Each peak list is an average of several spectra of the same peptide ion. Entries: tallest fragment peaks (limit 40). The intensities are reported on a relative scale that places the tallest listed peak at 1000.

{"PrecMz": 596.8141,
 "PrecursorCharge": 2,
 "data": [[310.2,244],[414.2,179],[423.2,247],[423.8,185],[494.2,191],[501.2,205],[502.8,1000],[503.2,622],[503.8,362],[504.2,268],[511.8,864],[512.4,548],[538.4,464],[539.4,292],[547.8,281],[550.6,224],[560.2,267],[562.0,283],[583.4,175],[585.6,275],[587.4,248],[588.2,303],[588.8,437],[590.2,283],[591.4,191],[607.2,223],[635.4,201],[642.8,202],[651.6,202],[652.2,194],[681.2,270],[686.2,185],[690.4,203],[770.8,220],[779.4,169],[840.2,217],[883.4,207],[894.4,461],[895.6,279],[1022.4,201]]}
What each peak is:
310.2	y2 +YK
423.2	y3 +L
538.4	y4 +D
651.6	y5 +L
779.4	y6 +Q
894.4	y7 +D
1022.4	y8 +Q
511.8	y8++
414.2	b4
883.4	b8
588.2	precursor-H2O++
588.8	precursor-NH3++
895.6	y7 isotope
Plausible peptides:
1. VAQDQLDLYK (0.99)
Molecular formula: C53H85N13O18; Calculated mass: 1191.6136 Da; Cleavages seen: 7 of 9; Protein: Mitochondria-eating protein (spata18, Q503Q1)

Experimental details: Species of origin: Danio rerio. The fragmentation method was CID. Fragment masses are of low resolution, good to about 0.5 m/z.